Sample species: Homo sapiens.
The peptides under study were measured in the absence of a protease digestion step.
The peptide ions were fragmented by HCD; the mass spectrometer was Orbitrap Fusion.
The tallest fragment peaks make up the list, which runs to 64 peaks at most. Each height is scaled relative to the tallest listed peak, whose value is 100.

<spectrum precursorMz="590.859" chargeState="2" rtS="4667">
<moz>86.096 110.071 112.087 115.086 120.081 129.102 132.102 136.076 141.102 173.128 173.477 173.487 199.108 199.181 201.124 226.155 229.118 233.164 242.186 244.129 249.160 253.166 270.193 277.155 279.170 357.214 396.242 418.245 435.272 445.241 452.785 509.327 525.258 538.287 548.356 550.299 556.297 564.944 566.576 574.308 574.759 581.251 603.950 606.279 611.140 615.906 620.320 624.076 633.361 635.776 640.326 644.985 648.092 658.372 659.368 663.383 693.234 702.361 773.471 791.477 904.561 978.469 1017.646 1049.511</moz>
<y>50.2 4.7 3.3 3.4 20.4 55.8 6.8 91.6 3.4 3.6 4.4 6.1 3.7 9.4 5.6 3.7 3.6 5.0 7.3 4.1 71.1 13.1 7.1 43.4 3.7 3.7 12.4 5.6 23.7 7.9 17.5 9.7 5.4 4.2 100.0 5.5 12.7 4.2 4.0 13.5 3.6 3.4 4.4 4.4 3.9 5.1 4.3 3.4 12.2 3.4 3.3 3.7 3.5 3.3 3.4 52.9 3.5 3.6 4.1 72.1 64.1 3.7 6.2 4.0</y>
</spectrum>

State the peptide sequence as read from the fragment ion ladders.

The neutral mass of the precursor (m/z 590.859, 2+) is 1179.703 Da.

The y series is read from the C-terminus and starts from water plus a proton (19.018):
y1 132.102: +113.084 = L/I
y2 279.170: +147.068 = F
y3 435.272: +156.102 = R
y4 548.356: +113.084 = L/I
y5 663.383: +115.027 = D
y6 791.477: +128.094 = K
y7 904.561: +113.084 = L/I
y8 1017.646: +113.085 = L/I
What remains between the final y ion and the whole peptide (MH+)? 163.06 = Y

b ladder from the N-terminus, baseline proton = 1.007:
b2 277.155: +276.148 = possibly L/I + Y (order not shown)
b ion 633.361: +356.206 = an open gap

For the matched peptide, YLIKDIRFL, the calculated mass is 1179.702 Da. The mass differences alone cannot distinguish L from I.

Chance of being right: 99%
Fragment assignments: 86.096: imm. L/I, 112.087: imm. R-NH3, 120.081: imm. F, 132.102: y1, 136.076: imm. Y, 201.124: DI-CO internal, 229.118: DI internal, 242.186: IK internal, 244.129: KD internal, 249.160: a2, 270.193: IR internal, 277.155: b2, 279.170: y2, 357.214: IKD internal, 396.242: y6++, 418.245: y3-NH3, 435.272: y3, 452.785: y7++, 509.327: y8++, 548.356: y4, 633.361: b5, 663.383: y5, 773.471: y6-H2O, 791.477: y6, 904.561: y7, 1017.646: y8